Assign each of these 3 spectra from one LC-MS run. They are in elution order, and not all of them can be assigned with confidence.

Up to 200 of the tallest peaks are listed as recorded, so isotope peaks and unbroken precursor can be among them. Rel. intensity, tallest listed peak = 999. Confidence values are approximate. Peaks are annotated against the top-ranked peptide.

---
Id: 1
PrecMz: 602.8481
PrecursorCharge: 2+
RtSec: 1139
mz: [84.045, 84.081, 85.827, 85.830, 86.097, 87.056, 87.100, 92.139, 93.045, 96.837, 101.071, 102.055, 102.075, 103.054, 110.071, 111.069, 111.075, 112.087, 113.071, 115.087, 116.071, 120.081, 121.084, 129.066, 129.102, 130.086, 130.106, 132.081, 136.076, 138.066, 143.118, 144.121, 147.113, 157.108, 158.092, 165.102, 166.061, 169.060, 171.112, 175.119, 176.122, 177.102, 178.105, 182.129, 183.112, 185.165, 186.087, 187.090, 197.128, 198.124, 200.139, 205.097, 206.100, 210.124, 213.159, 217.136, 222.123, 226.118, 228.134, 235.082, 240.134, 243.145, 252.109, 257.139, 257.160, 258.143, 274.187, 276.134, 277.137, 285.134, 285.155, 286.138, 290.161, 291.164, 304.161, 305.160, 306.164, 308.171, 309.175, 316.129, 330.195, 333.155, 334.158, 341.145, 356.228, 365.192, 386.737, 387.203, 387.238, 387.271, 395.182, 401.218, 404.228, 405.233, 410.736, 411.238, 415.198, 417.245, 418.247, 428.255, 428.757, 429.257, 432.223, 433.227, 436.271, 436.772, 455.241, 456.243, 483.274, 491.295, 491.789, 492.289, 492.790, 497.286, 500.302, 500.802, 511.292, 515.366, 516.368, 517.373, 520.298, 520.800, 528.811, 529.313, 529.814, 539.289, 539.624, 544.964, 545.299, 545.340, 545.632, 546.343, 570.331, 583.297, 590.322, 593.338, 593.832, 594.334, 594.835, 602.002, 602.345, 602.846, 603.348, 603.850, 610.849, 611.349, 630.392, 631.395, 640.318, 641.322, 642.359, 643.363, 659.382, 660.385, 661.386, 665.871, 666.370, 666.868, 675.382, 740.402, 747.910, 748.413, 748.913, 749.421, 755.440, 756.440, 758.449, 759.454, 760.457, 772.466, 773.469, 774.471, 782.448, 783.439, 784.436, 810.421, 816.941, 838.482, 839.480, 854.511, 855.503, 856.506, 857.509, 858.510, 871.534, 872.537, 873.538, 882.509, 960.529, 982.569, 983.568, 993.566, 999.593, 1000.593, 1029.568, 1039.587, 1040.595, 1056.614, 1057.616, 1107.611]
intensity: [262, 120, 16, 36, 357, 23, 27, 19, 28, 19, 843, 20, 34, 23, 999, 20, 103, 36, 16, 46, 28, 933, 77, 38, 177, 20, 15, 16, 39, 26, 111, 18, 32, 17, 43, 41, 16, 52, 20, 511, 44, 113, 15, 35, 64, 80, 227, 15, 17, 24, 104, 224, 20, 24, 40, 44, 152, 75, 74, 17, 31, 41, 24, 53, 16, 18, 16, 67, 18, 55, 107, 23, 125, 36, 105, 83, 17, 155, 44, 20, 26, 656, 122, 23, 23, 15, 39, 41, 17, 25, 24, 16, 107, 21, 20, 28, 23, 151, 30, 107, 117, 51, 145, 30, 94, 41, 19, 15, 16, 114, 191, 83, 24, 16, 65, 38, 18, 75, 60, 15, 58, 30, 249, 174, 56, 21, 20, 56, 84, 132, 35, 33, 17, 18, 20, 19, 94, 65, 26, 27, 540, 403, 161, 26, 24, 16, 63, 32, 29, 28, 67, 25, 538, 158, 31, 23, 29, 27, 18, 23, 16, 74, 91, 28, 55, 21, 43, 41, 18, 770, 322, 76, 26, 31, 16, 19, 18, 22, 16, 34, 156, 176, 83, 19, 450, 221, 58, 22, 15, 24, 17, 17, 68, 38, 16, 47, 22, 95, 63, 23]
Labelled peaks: y1 +R = 175.12; y2 +E = 304.16; y3 +L = 417.25; y4 +K = 545.34; y5 +N = 659.38; y5^2 = 330.20; y6 +I = 772.47; y6^2 = 386.74; y7 +V = 871.53; y7^2 = 436.27; y8 +Q = 999.59; y8^2 = 500.30; y9 +G = 1056.61; y9^2 = 528.81; b2 +FG = 205.10; b3 +Q = 333.16; b4 +V = 432.22; b9 = 1029.57; y1-H2O = 157.11; y1-NH3 = 158.09; y5-NH3 = 642.36; y6-NH3 = 755.44; y7-NH3 = 854.51; y8-NH3 = 982.57; y8-H2O^2 = 491.30; y8-NH3^2 = 491.79; y9-NH3 = 1039.59; y9-NH3^2 = 520.30; b3-NH3 = 316.13; b4-NH3 = 415.20; a2 = 177.10; a3 = 305.16; a4 = 404.23; parent-H2O^2 = 593.34; parent-NH3^2 = 593.83; parent^2 = 602.35; internal VI-CO = 185.17; internal GQ = 186.09; internal QV-CO = 200.14; internal VI = 213.16; internal QV = 228.13; internal NK = 243.15; internal GQV = 285.16; internal INK = 356.23; imm(E-H2O) = 84.05; imm(K-NH3) = 84.08; imm(L/I) = 86.10; imm(N) = 87.06; imm(Q) = 101.07; imm(E) = 102.06; imm(R-NH3) = 112.09; imm(F) = 120.08; imm(L/I) M+1 = 87.10; imm(Q) M+1 = 102.08; imm(F) M+1 = 121.08; y1 M+1 = 176.12; a2 M+1 = 178.11; internal GQ M+1 = 187.09; b2 M+1 = 206.10; a3 M+1 = 306.16; b3 M+1 = 334.16; y6^2 M+1 = 387.24; a4 M+1 = 405.23; y3 M+1 = 418.25; b4 M+1 = 433.23; y7^2 M+1 = 436.77; y8-NH3^2 M+1 = 492.29; y8-NH3^2 M+2 = 492.79; y8^2 M+1 = 500.80; y9-NH3^2 M+1 = 520.80; y9^2 M+1 = 529.31; y9^2 M+2 = 529.81; y4 M+1 = 546.34; parent-NH3^2 M+1 = 594.33; parent-NH3^2 M+2 = 594.84; parent^2 M+1 = 602.85; parent^2 M+2 = 603.35; parent^2 M+3 = 603.85; y5-NH3 M+1 = 643.36; y5 M+1 = 660.39; y5 M+2 = 661.39; y6-NH3 M+1 = 756.44; y6 M+1 = 773.47; y6 M+2 = 774.47; y7 M+1 = 872.54; y7 M+2 = 873.54; y8-NH3 M+1 = 983.57; y8 M+1 = 1000.59; y9-NH3 M+1 = 1040.60; y9 M+1 = 1057.62
Possible sequences:
* FGQVINKLER via the M+1 peak (prob. 0.99)

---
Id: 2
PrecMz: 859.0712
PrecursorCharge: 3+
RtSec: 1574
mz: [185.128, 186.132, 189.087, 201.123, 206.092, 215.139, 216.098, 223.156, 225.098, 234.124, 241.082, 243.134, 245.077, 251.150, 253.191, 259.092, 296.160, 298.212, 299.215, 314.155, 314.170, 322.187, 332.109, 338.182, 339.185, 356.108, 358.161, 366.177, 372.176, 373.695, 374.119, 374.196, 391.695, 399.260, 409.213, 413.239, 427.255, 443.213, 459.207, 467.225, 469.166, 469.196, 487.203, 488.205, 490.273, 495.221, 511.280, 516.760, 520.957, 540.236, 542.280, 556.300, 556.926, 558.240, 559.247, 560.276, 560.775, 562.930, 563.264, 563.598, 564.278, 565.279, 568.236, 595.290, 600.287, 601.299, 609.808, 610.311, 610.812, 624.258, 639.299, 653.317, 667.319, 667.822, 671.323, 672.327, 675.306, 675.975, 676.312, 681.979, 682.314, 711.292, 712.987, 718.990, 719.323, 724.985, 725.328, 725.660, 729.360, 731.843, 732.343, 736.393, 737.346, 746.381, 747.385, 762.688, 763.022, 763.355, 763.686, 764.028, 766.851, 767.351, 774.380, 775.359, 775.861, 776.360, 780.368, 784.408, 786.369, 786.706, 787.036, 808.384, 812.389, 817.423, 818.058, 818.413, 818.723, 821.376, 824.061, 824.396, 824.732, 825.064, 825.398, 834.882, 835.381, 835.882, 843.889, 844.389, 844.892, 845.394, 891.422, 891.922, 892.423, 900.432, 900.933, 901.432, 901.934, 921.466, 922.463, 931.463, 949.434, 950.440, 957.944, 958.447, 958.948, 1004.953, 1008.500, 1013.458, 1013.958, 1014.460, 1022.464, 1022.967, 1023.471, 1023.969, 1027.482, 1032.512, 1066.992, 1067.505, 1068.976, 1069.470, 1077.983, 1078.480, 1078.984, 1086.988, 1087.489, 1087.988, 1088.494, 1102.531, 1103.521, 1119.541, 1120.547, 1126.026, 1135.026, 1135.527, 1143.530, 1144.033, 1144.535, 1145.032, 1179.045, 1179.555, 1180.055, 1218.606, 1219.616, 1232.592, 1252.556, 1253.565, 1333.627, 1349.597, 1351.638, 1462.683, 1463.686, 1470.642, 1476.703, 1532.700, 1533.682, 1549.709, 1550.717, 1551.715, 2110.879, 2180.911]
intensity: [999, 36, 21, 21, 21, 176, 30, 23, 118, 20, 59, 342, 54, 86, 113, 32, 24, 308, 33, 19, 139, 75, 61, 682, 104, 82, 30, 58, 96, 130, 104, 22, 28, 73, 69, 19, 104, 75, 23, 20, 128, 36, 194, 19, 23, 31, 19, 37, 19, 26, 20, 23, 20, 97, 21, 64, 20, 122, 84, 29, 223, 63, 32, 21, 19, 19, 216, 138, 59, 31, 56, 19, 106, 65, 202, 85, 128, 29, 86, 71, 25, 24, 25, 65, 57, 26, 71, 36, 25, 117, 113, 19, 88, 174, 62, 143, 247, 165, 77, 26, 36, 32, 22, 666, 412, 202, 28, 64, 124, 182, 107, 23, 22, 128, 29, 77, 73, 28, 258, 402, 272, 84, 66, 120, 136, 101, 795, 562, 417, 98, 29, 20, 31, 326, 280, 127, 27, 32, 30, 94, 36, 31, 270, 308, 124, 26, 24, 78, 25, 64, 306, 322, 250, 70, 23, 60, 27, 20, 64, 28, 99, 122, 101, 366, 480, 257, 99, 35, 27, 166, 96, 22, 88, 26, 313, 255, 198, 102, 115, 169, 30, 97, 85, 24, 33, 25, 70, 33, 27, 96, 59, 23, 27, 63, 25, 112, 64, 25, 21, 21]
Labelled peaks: -
Possible sequences: no confident match

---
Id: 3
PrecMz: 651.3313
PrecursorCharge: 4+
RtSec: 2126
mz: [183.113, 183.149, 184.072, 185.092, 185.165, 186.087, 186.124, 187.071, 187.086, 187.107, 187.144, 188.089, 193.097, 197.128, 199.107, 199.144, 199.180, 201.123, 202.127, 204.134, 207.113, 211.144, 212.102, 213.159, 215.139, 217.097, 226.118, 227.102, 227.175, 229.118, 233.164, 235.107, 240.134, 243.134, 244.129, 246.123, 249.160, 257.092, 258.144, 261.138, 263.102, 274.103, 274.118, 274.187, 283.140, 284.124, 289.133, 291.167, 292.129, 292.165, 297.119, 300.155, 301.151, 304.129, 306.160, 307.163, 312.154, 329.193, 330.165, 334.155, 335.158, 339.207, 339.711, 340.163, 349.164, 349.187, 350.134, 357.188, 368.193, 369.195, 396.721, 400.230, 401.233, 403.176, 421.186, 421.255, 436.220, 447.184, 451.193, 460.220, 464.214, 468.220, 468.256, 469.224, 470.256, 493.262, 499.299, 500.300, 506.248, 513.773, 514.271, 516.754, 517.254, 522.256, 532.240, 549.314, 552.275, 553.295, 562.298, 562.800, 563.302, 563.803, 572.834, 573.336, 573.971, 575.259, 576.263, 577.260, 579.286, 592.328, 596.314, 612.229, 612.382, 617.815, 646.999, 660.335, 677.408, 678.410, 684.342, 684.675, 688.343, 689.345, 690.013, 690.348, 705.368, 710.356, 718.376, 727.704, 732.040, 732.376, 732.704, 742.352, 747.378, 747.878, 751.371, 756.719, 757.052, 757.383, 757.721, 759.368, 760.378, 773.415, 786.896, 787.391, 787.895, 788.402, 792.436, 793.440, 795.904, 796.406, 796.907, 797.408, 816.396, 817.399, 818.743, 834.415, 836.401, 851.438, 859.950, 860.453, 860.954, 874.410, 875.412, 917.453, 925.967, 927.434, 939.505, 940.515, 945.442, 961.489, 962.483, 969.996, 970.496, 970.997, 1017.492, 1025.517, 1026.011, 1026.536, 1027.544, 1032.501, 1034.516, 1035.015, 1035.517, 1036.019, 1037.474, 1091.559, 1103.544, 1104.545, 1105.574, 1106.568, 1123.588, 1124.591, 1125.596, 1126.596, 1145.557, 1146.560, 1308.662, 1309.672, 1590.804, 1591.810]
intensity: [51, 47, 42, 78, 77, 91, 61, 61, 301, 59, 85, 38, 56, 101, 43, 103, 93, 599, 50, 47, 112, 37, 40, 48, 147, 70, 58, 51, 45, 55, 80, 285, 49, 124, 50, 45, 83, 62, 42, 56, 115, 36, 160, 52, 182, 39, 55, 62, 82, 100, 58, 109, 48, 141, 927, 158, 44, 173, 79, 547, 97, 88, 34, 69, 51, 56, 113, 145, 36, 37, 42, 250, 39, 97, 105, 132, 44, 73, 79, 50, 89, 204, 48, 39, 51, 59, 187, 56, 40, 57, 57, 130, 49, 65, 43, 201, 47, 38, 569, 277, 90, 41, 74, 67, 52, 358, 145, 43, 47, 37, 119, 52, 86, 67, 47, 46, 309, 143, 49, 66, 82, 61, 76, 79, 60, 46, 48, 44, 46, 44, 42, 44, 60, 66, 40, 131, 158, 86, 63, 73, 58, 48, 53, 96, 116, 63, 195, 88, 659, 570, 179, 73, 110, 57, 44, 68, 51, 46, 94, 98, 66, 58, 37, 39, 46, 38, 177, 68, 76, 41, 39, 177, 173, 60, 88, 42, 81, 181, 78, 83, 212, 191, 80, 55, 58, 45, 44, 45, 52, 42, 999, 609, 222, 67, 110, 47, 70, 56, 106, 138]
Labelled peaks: y2 +VR = 274.19; y3 +F = 421.26; y4 +Q = 549.31; y5 +K = 677.41; y5^2 = 339.21; y6 +D = 792.44; y6^2 = 396.72; y7 +F = 939.51; y7^2 = 470.26; y8 +S = 1026.54; y8^2 = 513.77; y9 +P = 1123.59; y9^2 = 562.30; y11 +GQ = 1308.66; y13^2 +GQ = 747.38; y14 +P = 1590.80; y14^2 = 795.90; y15^2 +K = 859.95; y17^2 +GY = 970.00; y17^3 = 647.00; y18^2 +E = 1034.52; y18^3 = 690.01; y19^3 +L = 727.70; y20^3 +S = 756.72; y21^3 +W = 818.74; b2 +FW = 334.16; b3 +S = 421.19; b8^2 = 506.25; y9-H2O = 1105.57; y9-H2O^2 = 553.30; y10-NH3^2 = 617.82; y12-NH3^2 = 710.36; y14-H2O^2 = 786.90; y14-NH3^2 = 787.39; y15-NH3^2 = 851.44; y17-NH3^2 = 961.49; y18-H2O^2 = 1025.52; y18-NH3^2 = 1026.01; b3-H2O = 403.18; a2 = 306.16; internal SL-H2O = 183.11; internal PS = 185.09; internal GQ = 186.09; internal EG = 187.07; internal SL = 201.12; internal SF-CO = 207.11; internal LE-CO = 215.14; internal SF-H2O = 217.10; internal QP = 226.12; internal SF = 235.11; internal LE = 243.13; internal DK = 244.13; internal WS-CO = 246.12; internal FD = 263.10; internal WS = 274.12; internal PGQ = 283.14; internal YK = 292.17; internal LEG = 300.16; internal SLE-H2O = 312.15; internal SLE = 330.17; internal PGQG = 340.16; internal GYK = 349.19; internal EGY = 350.13; internal PSFD = 447.18; internal QPSF = 460.22; internal PGQGQ = 468.22; internal SL M+1 = 202.13; a2 M+1 = 307.16; b2 M+1 = 335.16; y5^2 M+1 = 339.71; internal PGQGQ M+1 = 469.22; y8^2 M+1 = 514.27; y9^2 M+1 = 562.80; y9^2 M+2 = 563.30; y9^2 M+3 = 563.80; y5 M+1 = 678.41; y18^3 M+1 = 690.35; y13^2 M+1 = 747.88; y20^3 M+1 = 757.05; y20^3 M+2 = 757.38; y20^3 M+3 = 757.72; y14-NH3^2 M+1 = 787.90; y14-NH3^2 M+2 = 788.40; y6 M+1 = 793.44; y14^2 M+1 = 796.41; y14^2 M+2 = 796.91; y14^2 M+3 = 797.41; y15^2 M+1 = 860.45; y15^2 M+2 = 860.95; y7 M+1 = 940.52; y17^2 M+1 = 970.50; y17^2 M+2 = 971.00; y8 M+1 = 1027.54; y18^2 M+1 = 1035.02; y18^2 M+2 = 1035.52; y18^2 M+3 = 1036.02; y9-H2O M+1 = 1106.57; y9 M+1 = 1124.59; y9 M+2 = 1125.60; y9 M+3 = 1126.60; y11 M+1 = 1309.67; y14 M+1 = 1591.81
Possible sequences:
* FWSLEGYKPGQGQPSFDKQFVR via the M+1 peak (prob. 0.99)

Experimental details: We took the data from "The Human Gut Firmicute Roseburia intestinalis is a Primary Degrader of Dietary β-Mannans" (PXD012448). Species: Roseburia intestinalis L1-82. Conditions of this sample: strain: L1-82; genome: PRJNA30005; medium: YCFA with 0.5% glucose; time: mid-exponential phase. Protein cleavage by trypsin. Run on Q Exactive, fragmented with HCD.